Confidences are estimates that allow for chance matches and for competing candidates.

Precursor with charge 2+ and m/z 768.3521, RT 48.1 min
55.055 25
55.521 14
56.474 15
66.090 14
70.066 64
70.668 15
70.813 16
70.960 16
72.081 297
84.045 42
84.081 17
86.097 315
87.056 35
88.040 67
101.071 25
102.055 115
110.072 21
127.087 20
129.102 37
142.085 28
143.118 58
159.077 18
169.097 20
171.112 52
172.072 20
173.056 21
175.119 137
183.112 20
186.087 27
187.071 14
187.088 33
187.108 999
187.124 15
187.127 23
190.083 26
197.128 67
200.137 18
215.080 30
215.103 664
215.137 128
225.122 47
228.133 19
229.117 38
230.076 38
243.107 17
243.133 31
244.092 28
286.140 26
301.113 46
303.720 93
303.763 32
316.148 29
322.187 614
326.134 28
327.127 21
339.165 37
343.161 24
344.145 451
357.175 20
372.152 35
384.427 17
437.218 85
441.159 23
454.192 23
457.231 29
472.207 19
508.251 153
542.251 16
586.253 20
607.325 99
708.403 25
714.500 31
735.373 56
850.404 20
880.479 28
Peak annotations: 175.119 -> y1 | 322.187 -> y2 | 437.218 -> y3 | 508.251 -> y4 | 607.325 -> y5 | 735.373 -> y6 | 850.404 -> y7 | 215.103 -> b2 | 344.145 -> b3 | 457.231 -> b4 | 326.134 -> b3-H2O | 88.040 -> a1 | 187.108 -> a2 | 316.148 -> a3 | 143.118 -> int VA-CO | 159.077 -> int AD-CO | 171.112 -> int VA | 187.071 -> int AD | 215.137 -> int EL-CO | 225.122 -> int EL-H2O | 228.133 -> int LN | 229.117 -> int VE | 230.076 -> int ND | 243.133 -> int EL | 244.092 -> int DQ | 286.140 -> int VAD | 339.165 -> int ELN-H2O | 343.161 -> int LND | 357.175 -> int ELN | 472.207 -> int ELND | 72.081 -> imm(V) | 84.045 -> imm(E-H2O) | 86.097 -> imm(L/I) | 87.056 -> imm(N) | 101.071 -> imm(Q) | 102.055 -> imm(E)
Sequence: DVELNDDQVADFR (almost certain, 99%)
Precursor mass error: -0.2 ppm | Bonds covered: 10 of 12 | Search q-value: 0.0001 | From protein: Proline--tRNA ligase (proS, A0ABM9MRV8) | Protein's organism: Fructobacillus tropaeoli | Precursor neutral mass: 1534.690 Da

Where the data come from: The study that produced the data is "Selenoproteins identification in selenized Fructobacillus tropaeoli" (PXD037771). Derived from Fructobacillus tropaeoli. Sample conditions: strain: CRL 2034; material: cell-free extract; medium: MRSf; time: 24 h growth; extract: size-exclusion chromatography selenium peak fraction, trypsin digest. Proteins were digested with trypsin. MS instrument: Q Exactive HF | fragmentation: HCD.